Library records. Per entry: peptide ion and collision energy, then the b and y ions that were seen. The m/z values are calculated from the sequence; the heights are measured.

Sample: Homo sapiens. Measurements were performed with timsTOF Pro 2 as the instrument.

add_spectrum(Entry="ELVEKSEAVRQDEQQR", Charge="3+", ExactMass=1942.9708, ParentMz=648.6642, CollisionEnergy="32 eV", ions={342.202: (999, "b3+"), 560.279: (524, "y4+"), 565.289: (375, "y9++"), 571.314: (312, "b10++"), 673.326: (974, "y11++"), 851.429: (887, "y14++")})

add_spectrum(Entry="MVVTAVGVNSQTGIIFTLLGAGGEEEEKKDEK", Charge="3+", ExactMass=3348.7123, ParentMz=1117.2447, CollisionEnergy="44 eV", ions={231.116: (190, "b2+"), 330.185: (396, "b3+"), 431.232: (190, "b4+"), 502.269: (365, "b5+"), 519.277: (333, "y4+"), 601.338: (412, "b6+"), 647.372: (491, "y5+"), 658.359: (745, "b7+"), 757.428: (159, "b8+"), 958.503: (793, "b10+"), 1196.616: (571, "y22++"), 1297.153: (999, "y24++"), 1375.198: (491, "y26++"), 1424.732: (365, "y27++"), 1460.251: (159, "y28++")})

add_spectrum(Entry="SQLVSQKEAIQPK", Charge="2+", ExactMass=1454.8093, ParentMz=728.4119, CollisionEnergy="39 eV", ions={329.182: (999, "b3+"), 372.224: (184, "y3+"), 428.250: (784, "b4+"), 643.341: (938, "b6+"), 685.388: (400, "y6+"), 971.516: (353, "b9+"), 1028.573: (369, "y9+"), 1127.642: (492, "y10+"), 1212.658: (415, "b11+")})

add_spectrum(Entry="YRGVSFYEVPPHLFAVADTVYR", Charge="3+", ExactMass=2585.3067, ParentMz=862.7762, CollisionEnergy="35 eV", ions={476.262: (119, "b4+"), 501.738: (488, "b8++"), 538.298: (654, "y4+"), 551.272: (809, "b9++"), 599.798: (844, "b10++"), 646.343: (761, "y11++"), 694.870: (345, "y12++"), 710.362: (250, "b6+"), 716.854: (428, "b12++"), 724.362: (666, "y6+"), 743.396: (749, "y13++"), 773.396: (440, "b13++"), 792.930: (309, "y14++"), 823.431: (274, "y7+"), 846.930: (262, "b14++"), 857.452: (357, "y15++"), 873.425: (155, "b7+"), 882.449: (547, "b15++"), 894.468: (380, "y8+"), 931.983: (916, "b16++"), 967.502: (143, "b17++"), 1002.468: (440, "b8+"), 1025.015: (297, "b18++"), 1041.536: (143, "y9+"), 1075.539: (416, "b19++"), 1101.536: (999, "b9+"), 1105.568: (119, "y19++"), 1134.078: (440, "y20++"), 1154.620: (250, "y10+"), 1291.679: (297, "y11+"), 1388.732: (250, "y12+"), 1432.701: (119, "b12+"), 1485.785: (416, "y13+"), 1545.785: (119, "b13+")})